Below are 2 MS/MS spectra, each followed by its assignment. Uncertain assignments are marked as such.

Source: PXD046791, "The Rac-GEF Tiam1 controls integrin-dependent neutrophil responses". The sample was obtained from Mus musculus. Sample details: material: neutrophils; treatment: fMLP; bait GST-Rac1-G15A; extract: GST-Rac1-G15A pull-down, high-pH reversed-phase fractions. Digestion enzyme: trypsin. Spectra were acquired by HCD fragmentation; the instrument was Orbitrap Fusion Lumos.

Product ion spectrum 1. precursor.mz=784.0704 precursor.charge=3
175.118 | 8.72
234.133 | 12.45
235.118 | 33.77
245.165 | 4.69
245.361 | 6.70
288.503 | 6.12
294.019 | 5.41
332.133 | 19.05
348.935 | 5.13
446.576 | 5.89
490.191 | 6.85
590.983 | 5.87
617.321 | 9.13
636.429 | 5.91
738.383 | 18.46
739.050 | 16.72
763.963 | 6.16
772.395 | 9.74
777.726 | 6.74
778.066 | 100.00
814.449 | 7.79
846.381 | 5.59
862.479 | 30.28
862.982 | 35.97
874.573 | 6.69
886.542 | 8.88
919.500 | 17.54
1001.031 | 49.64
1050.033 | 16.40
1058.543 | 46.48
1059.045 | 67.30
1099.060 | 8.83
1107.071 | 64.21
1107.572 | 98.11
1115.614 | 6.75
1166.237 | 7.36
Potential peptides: {"HPDYNPQNIRNDIMLLQLR": "probable, 90%"}
Mods: none | Residues whose order the peaks leave open: P6-R10, N11-D12, I13-L18
Peak assignments:
175.118 | 8.72 [y(1)]
234.133 | 12.45 [?]
235.118 | 33.77 [b(2)]
245.165 | 4.69 [?]
245.361 | 6.70 [?]
288.503 | 6.12 [?]
294.019 | 5.41 [?]
332.133 | 19.05 [b(3)-H2O]
348.935 | 5.13 [?]
446.576 | 5.89 [?]
490.191 | 6.85 [internal PDYN]
590.983 | 5.87 [?]
617.321 | 9.13 [?]
636.429 | 5.91 [?]
738.383 | 18.46 [y(18)^3]
739.050 | 16.72 [?]
763.963 | 6.16 [?]
772.395 | 9.74 [?]
777.726 | 6.74 [?]
778.066 | 100.00 [precursor-H2O^3]
814.449 | 7.79 [?]
846.381 | 5.59 [b(14)-NH3^2]
862.479 | 30.28 [y(14)^2]
862.982 | 35.97 [y(14)^2 M+1]
874.573 | 6.69 [?]
886.542 | 8.88 [y(7)]
919.500 | 17.54 [y(15)^2]
1001.031 | 49.64 [y(16)^2]
1050.033 | 16.40 [y(17)-NH3^2]
1058.543 | 46.48 [y(17)^2]
1059.045 | 67.30 [y(17)^2 M+1]
1099.060 | 8.83 [?]
1107.071 | 64.21 [y(18)^2]
1107.572 | 98.11 [y(18)^2 M+1]
1115.614 | 6.75 [y(9)]
1166.237 | 7.36 [?]

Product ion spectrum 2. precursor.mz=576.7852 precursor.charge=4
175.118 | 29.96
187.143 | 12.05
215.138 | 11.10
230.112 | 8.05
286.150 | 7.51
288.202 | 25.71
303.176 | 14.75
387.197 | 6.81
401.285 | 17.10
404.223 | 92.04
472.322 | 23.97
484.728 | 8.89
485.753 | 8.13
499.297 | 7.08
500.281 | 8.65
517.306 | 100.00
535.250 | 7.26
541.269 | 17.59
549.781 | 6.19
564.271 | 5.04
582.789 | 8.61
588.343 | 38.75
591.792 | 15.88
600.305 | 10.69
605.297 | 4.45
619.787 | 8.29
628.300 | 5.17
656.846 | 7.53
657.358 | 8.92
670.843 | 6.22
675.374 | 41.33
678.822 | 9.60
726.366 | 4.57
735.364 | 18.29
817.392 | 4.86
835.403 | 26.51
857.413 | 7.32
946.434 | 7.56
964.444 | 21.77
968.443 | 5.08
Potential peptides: {"SPM[+15.9949]VQIYELEEHKIETWR": "possible, 40%", "anything else": "possible, 60%"}
Peak assignments:
175.118 | 29.96 [y(1)]
187.143 | 12.05 [?]
215.138 | 11.10 [?]
230.112 | 8.05 [?]
286.150 | 7.51 [?]
288.202 | 25.71 [?]
303.176 | 14.75 [?]
387.197 | 6.81 [?]
401.285 | 17.10 [?]
404.223 | 92.04 [?]
472.322 | 23.97 [?]
484.728 | 8.89 [?]
485.753 | 8.13 [?]
499.297 | 7.08 [?]
500.281 | 8.65 [?]
517.306 | 100.00 [?]
535.250 | 7.26 [?]
541.269 | 17.59 [y(8)-NH3^2]
549.781 | 6.19 [y(8)^2]
564.271 | 5.04 [?]
582.789 | 8.61 [?]
588.343 | 38.75 [?]
591.792 | 15.88 [?]
600.305 | 10.69 [?]
605.297 | 4.45 [y(9)-H2O^2]
619.787 | 8.29 [?]
628.300 | 5.17 [?]
656.846 | 7.53 [?]
657.358 | 8.92 [?]
670.843 | 6.22 [y(10)^2]
675.374 | 41.33 [?]
678.822 | 9.60 [?]
726.366 | 4.57 [y(11)-H2O^2]
735.364 | 18.29 [y(11)^2]
817.392 | 4.86 [b(7)-H2O]
835.403 | 26.51 [b(7)]
857.413 | 7.32 [b(14)^2]
946.434 | 7.56 [b(8)-H2O]
964.444 | 21.77 [b(8)]
968.443 | 5.08 [?]